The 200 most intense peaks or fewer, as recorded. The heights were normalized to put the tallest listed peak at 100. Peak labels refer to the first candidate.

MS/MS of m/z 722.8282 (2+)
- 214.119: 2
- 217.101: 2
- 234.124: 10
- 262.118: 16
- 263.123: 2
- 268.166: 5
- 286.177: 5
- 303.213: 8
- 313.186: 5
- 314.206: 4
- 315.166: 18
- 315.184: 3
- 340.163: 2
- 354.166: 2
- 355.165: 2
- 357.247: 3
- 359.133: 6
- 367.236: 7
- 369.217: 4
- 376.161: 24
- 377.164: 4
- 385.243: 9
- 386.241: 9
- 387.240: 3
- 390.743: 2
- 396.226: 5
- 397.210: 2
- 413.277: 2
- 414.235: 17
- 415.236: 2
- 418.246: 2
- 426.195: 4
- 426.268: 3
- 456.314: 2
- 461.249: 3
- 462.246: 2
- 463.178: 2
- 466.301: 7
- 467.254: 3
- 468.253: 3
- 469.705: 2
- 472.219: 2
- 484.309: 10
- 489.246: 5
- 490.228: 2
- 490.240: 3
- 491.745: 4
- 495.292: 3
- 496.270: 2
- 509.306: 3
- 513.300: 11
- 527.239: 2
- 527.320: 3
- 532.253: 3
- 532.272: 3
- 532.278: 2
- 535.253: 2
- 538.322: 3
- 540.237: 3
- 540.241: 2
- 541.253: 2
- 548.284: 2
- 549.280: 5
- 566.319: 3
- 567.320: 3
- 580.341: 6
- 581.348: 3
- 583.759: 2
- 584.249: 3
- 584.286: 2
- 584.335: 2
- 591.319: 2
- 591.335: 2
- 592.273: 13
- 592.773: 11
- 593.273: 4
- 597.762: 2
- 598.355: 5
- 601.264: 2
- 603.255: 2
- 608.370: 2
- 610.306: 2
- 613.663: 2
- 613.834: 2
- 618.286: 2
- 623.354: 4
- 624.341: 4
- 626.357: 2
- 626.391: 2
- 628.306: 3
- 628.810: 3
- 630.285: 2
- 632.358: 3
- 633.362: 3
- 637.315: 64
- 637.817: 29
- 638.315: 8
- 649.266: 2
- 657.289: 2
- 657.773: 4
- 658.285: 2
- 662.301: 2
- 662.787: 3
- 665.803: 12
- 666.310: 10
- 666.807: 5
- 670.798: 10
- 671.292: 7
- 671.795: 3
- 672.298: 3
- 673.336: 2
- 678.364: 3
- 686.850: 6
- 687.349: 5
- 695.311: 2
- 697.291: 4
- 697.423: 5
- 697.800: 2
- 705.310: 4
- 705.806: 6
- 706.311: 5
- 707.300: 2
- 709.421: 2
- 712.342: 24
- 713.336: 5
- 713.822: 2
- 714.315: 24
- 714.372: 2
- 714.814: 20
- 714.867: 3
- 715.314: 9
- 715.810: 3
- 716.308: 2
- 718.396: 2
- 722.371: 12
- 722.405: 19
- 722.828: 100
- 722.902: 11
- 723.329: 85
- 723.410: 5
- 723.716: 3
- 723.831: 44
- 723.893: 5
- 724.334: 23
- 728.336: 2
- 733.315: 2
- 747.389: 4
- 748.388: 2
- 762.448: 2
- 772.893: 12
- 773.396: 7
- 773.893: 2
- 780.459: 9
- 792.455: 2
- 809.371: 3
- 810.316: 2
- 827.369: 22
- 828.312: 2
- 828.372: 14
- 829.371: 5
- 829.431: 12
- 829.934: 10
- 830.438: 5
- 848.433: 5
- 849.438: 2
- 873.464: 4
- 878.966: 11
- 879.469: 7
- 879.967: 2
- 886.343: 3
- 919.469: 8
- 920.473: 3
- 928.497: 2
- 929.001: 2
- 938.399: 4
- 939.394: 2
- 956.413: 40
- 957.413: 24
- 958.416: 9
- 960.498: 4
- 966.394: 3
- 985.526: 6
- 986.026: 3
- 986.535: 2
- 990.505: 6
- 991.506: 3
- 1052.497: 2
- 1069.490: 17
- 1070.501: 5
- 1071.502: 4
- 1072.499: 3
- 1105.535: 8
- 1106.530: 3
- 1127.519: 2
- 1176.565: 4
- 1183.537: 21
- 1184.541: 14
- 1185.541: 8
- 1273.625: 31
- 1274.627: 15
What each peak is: 303.213 -> y2+, 549.280 -> y4+, 712.342 -> y5+, 827.369 -> y6+, 956.413 -> y7+, 1069.490 -> y8+, 535.253 -> y8++, 1183.537 -> y9+, 592.273 -> y9++, 665.803 -> y10++, 262.118 -> b2+, 376.161 -> b3+, 489.246 -> b4+, 618.286 -> b5+, 733.315 -> b6+, 532.253 -> y4-NH3+, 695.311 -> y5-NH3+, 938.399 -> y7-H2O+, 469.705 -> y7-H2O++, 583.759 -> y9-NH3++, 657.289 -> y10-NH3++, 359.133 -> b3-NH3+, 472.219 -> b4-NH3+, 601.264 -> b5-NH3+, 234.124 -> a2+, 461.249 -> a4+, 713.822 -> precursor-H2O++, 714.315 -> precursor-NH3++, 722.828 -> precursor++, 263.123 -> b2+ iso1, 377.164 -> b3+ iso1, 592.773 -> y9++ iso1, 593.273 -> y9++ iso2, 666.310 -> y10++ iso1, 666.807 -> y10++ iso2, 714.814 -> precursor-NH3++ iso1, 715.314 -> precursor-NH3++ iso2, 715.810 -> precursor-NH3++ iso3, 723.329 -> precursor++ iso1, 723.831 -> precursor++ iso2, 724.334 -> precursor++ iso3, 828.372 -> y6+ iso1, 829.371 -> y6+ iso2, 939.394 -> y7-H2O+ iso1, 957.413 -> y7+ iso1, 958.416 -> y7+ iso2, 1070.501 -> y8+ iso1, 1071.502 -> y8+ iso2, 1072.499 -> y8+ iso3, 1184.541 -> y9+ iso1, 1185.541 -> y9+ iso2
Interpretation: NFNIEDYMDRK (99%)
Calculated monoisotopic mass: 1443.6453 Da
Precursor error: -2.4 ppm

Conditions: Species of origin: Flavobacterium sp. F52. Proteolytic enzyme: trypsin. The instrument in this experiment was Orbitrap Fusion.